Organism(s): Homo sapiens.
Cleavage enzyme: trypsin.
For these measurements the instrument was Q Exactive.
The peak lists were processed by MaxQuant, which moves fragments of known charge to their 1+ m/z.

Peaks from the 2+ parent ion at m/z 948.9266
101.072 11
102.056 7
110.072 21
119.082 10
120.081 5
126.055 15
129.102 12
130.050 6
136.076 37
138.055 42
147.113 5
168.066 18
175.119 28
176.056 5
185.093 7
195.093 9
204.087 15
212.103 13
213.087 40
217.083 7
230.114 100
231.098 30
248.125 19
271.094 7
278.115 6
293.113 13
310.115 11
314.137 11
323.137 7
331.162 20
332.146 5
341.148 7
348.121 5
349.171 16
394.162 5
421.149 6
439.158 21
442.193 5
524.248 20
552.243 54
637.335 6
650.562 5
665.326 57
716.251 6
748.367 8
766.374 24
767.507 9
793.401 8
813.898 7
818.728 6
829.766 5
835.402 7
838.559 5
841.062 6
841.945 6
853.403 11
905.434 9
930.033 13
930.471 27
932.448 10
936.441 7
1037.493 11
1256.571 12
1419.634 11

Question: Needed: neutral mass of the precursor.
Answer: 1895.839 Da, from (m/z − 1.00728) × 2.

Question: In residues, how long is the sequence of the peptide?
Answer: 17 amino acid residues.

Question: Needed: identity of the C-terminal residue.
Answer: That is threonine (T).

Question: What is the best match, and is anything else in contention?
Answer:
1. HGDEIITSTTSNYETQT (firm, 99%)

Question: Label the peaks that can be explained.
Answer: 248.125 = y(2) | 349.171 = y(3) | 310.115 = b(3) | 439.158 = b(4) | 552.243 = b(5) | 665.326 = b(6) | 766.374 = b(7) | 853.403 = b(8) | 1256.571 = b(12) | 1419.634 = b(13) | 102.056 = y(1)-H2O | 230.114 = y(2)-H2O | 231.098 = y(2)-NH3 | 331.162 = y(3)-H2O | 332.146 = y(3)-NH3 | 421.149 = b(4)-H2O | 748.367 = b(7)-H2O | 835.402 = b(8)-H2O | 936.441 = b(9)-H2O | 1037.493 = b(10)-H2O | 524.248 = a(5) | 637.335 = a(6) | 278.115 = int NY | 293.113 = int YE | 394.162 = int YET | 101.072 = Q immonium | 110.072 = H immonium | 136.076 = Y immonium

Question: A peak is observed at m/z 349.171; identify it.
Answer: m/z 349.171 corresponds to y(3), i.e. the last 3 residues (TQT), charge 1+.